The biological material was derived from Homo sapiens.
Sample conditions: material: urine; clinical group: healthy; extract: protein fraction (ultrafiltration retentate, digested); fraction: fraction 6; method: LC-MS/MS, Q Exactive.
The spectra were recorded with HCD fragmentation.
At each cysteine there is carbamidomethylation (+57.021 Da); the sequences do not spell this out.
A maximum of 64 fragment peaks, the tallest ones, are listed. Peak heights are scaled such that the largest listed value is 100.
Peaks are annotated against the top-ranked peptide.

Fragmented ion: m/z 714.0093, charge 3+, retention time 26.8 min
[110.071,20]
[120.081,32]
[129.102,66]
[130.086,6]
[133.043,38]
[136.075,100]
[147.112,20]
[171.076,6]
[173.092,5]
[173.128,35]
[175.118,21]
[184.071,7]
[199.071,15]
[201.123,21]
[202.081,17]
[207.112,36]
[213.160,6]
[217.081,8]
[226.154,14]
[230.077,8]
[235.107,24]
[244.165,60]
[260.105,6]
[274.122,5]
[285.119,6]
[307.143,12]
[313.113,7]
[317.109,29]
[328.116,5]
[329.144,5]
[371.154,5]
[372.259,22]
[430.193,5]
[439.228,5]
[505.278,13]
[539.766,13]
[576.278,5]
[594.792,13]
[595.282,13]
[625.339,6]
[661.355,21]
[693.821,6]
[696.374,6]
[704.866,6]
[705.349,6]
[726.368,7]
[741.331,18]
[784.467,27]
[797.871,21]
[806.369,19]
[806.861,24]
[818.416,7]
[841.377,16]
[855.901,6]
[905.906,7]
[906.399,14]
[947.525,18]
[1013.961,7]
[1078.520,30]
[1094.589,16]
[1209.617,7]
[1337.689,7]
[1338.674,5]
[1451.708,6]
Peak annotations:
147.112: y1 +K
244.165: y2 +P
372.259: y3 +K
784.467: y7
947.525: y8 +Y
1094.589: y9 +F
1209.617: y10 +D
1337.689: y12 +GA
1451.708: y13 +N
726.368: y13(2+)
806.369: y14(2+) +C
855.901: y15(2+) +V
1013.961: y18(2+) +SND
201.123: b2 +IS
430.193: b4 +ND
129.102: y1-H2O
130.086: y1-NH3
226.154: y2-H2O
797.871: y14-NH3(2+)
173.128: a2
184.071: int(SN-H2O)
202.081: int(SN)
230.077: int(ND)
260.105: int(VC)
317.109: int(SND)
329.144: int(NDV)
120.081: immonium F
133.043: immonium C(cam)
136.075: immonium Y
Peptide: ISNDVCNGADFYGNQIKPK
Assignment confidence: 0.99
Other possibilities: none in contention
PTMs: only the fixed ones | Molecular formula: C92H142N26O31S | Precursor error: +0.3 ppm | Cleavages seen: 13 of 18 | From protein: Serine protease hepsin (HPN, P05981) | Residues: 317-335 | Organism: Homo sapiens | Order not fixed by the main ion series: N3-D4, G8-A9, G13-I16